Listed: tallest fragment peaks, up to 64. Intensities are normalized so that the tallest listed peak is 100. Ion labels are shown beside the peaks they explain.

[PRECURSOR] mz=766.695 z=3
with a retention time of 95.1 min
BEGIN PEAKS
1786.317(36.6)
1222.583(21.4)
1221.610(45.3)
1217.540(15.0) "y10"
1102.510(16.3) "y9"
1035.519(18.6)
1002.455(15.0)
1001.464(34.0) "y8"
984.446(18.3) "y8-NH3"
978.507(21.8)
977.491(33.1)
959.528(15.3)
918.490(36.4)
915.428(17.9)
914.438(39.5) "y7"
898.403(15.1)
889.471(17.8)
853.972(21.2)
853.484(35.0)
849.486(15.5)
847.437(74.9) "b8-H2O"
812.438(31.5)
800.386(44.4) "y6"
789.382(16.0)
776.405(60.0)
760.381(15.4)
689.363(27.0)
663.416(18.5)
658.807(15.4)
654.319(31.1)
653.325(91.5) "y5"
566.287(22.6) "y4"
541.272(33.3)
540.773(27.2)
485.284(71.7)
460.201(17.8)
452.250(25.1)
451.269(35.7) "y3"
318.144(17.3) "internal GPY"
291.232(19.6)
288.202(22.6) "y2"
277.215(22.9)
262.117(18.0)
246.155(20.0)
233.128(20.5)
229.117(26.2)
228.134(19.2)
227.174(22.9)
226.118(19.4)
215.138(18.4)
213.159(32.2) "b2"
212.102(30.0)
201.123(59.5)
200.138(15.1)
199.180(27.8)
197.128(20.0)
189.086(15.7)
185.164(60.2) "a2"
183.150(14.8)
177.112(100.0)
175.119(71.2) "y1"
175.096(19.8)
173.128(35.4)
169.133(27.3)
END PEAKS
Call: VLGPYTFSICDTSNFSDYIR, near certain, 99%
Formula: C104H152N24O33S
Calculated monoisotopic mass: 2297.0674 Da
Matched intensity: 31%
Order not shown by the fragments: V1-L2, G3-C10

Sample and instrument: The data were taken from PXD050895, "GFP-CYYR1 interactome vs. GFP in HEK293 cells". The biological source of the sample is Homo sapiens. Experimental condition: strain: HEK293; material: cell lysate; extract: GFP-Trap affinity pull-down. The peptides result from digestion with trypsin. Precursors were fragmented using HCD; instrument: Q Exactive HF-X.